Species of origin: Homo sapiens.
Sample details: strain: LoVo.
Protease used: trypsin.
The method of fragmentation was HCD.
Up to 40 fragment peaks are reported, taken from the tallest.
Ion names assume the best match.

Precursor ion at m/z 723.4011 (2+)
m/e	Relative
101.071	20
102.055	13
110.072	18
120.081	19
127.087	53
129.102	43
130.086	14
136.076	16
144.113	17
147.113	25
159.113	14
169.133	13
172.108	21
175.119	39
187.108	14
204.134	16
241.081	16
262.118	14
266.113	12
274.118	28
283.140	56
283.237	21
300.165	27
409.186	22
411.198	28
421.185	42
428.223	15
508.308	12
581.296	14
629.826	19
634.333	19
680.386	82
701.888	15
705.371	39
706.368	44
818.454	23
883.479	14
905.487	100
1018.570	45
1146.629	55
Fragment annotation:
mz,ion
175.12,y1
634.33,y5
705.37,y6
818.45,y7
905.49,y8
1018.57,y9
1146.63,y10
172.11,b1
300.17,b2
428.22,b3
283.14,b2-NH3
411.20,b3-NH3
144.11,a1
101.07,imm. Q
Candidate sequences:
1. (+43.01)-KQQISLATQMVR (high, 99%)
Modified residues: carbamylation on the N-terminus
Formula: C60H108N20O19S
Theoretical neutral mass: 1444.7820 Da
Explained intensity: 45%
Bonds covered: 8 of 11
Source protein: T-complex protein 1 subunit epsilon (CCT5, P48643)
Position in protein: 514-525
Organism: Homo sapiens
Observed mass: 1444.788 Da
Order not fixed by the main ion series: T8-V11